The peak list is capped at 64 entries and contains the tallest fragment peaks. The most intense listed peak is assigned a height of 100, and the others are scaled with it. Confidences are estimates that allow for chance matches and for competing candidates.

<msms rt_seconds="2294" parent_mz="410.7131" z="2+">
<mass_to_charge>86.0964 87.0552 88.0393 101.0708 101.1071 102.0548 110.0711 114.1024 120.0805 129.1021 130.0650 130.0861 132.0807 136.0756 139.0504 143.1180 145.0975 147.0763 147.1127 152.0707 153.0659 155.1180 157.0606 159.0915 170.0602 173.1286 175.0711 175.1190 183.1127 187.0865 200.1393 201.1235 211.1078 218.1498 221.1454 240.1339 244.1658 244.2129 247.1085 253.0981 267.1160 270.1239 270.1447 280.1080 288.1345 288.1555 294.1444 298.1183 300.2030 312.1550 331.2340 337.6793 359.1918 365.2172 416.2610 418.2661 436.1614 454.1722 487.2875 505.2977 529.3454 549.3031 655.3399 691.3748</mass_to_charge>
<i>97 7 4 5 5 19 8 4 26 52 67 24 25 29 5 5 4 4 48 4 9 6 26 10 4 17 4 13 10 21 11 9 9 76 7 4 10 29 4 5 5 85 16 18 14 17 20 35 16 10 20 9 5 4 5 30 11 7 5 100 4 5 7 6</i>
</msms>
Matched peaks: 147.1127 y1+, 218.1498 y2+, 331.2340 y3+, 418.2661 y4+, 505.2977 y5+, 691.3748 y6+, 129.1021 y1-H2O+, 130.0861 y1-NH3+, 200.1393 y2-H2O+, 201.1235 y2-NH3+, 487.2875 y5-H2O+, 337.6793 y6-NH3++, 298.1183 b2-H2O+, 102.0548 a1+, 288.1345 a2+, 147.0763 int SS-CO, 157.0606 int SS-H2O, 175.0711 int SS, 270.1447 int SSI-H2O, 288.1555 int SSI, 359.1918 int SSIA, 86.0964 imm(L/I), 101.1071 imm(K), 159.0915 imm(W)
Top candidate: EWSSIAK
Assignment confidence: 0.99
Modifications: none | Formula: C37H57N9O12 | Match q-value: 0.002 | Observed mass: 819.412 Da | Order taken from the database: none

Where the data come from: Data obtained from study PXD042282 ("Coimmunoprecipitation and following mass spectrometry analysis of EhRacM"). The origin of the sample is Entamoeba histolytica HM-1:IMSS. Enzymatic digestion was performed using trypsin. Source instrument: Orbitrap Fusion Lumos.